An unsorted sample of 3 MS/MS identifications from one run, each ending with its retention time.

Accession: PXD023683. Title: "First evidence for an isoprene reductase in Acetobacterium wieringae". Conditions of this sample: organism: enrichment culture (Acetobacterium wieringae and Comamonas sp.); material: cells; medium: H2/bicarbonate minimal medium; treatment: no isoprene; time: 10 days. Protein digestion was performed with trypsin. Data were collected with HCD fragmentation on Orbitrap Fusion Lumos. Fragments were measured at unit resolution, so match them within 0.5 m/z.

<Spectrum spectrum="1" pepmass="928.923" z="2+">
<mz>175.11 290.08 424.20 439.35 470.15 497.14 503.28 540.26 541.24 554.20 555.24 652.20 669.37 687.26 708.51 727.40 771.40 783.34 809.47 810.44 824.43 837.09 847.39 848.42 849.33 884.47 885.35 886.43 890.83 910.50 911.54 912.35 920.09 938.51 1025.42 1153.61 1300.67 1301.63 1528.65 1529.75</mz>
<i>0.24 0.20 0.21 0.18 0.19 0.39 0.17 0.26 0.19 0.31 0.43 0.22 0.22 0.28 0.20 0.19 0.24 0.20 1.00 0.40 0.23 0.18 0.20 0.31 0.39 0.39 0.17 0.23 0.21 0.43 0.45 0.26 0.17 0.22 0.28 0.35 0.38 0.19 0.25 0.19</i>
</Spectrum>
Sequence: NTLNNFQSEPHGIDDR (fairly confident, 90%)
Labelled peaks:
y1 175.11
y2 290.08
y7 809.47
y8 938.51
y9 1025.42
y10 1153.61
y11 1300.67
y13 1528.65
b5-NH3 540.26
b6-NH3 687.26
p-H2O++ 920.09
y7 13C 810.44
y11 13C 1301.63
y13 13C 1529.75
Recorded at 28.0 min

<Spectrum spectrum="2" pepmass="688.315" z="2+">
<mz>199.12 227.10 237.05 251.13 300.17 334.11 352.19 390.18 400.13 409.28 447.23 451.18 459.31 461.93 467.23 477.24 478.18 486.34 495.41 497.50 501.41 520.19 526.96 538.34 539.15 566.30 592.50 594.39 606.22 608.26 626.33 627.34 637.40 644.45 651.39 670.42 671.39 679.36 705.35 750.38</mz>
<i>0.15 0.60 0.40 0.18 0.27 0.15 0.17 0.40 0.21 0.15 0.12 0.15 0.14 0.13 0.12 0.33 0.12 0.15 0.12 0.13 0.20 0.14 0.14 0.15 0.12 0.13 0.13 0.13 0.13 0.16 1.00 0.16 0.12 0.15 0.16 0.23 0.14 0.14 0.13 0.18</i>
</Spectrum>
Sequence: LADFFGVPEYSM (confident, 99%)
Labelled peaks:
y2 237.05
y3 400.13
y5 626.33
b3 300.17
b4 447.23
b5 594.39
b6 651.39
b7 750.38
y5-H2O 608.26
a5 566.30
p-H2O++ 679.36
y5 13C 627.34
Recorded at 43.5 min

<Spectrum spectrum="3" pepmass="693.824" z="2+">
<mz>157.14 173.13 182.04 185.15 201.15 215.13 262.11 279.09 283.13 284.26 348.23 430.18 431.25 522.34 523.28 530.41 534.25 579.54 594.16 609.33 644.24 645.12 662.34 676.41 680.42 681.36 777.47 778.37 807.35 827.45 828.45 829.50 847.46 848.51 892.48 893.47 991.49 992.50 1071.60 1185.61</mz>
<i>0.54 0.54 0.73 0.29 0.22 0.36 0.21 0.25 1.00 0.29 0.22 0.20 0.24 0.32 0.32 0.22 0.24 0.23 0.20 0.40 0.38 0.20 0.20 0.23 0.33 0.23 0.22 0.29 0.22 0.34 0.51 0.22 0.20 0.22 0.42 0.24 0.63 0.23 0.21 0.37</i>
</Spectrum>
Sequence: ALYDEDANVLTY (confident, 99%)
Labelled peaks:
y1 182.04
y2 283.13
y5 609.33
y6 680.42
b2 185.15
b3 348.23
b7 778.37
b8 892.48
b9 991.49
y6-H2O 662.34
y7-H2O 777.47
a2 157.14
b8 13C 893.47
b9 13C 992.50
Recorded at 36.9 min